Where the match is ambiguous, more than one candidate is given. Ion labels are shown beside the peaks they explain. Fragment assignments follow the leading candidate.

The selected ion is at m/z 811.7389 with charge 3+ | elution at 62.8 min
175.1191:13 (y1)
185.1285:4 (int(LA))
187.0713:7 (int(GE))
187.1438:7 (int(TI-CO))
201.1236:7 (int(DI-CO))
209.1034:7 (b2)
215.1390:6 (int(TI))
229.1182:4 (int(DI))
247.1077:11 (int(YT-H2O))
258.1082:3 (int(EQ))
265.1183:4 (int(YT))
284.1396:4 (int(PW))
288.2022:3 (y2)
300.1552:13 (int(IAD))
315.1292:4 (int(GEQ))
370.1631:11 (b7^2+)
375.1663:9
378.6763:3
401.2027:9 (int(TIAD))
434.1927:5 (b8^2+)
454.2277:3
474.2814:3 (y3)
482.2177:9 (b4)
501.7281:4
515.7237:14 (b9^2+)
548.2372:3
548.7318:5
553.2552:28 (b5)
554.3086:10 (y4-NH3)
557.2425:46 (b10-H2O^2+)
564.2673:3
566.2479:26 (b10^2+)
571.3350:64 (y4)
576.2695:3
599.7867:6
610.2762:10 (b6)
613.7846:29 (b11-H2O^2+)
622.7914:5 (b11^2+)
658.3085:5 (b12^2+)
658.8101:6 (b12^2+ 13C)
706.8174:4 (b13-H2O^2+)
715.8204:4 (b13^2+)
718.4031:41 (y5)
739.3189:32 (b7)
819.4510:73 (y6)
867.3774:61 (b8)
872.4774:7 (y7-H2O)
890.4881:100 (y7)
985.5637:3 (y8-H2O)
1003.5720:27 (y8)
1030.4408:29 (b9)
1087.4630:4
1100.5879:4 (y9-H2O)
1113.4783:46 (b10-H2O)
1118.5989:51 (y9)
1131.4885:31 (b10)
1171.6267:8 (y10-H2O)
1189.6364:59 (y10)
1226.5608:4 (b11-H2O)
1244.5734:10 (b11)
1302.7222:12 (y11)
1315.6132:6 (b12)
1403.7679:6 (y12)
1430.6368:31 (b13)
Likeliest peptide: HAC[Carbamidomethyl]LAGEQYTIADIATFPWLR (99%)
Modified residues: carbamidomethylation on C3; Chemical formula: C111H165N29O31S; Calculated mass: 2432.1947 Da; Error: +0.1 ppm; Bond coverage: 18 of 20; Protein: Glutathione S-transferase (H16_A1090, Q0KCP0); Protein positions: 150-170; Measured neutral mass: 2432.195 Da

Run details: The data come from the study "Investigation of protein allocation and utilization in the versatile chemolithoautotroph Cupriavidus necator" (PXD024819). Organism of origin: Cupriavidus necator H16. Cleaved with trypsin. Peptides were fragmented with HCD and the spectra were recorded on Q Exactive HF.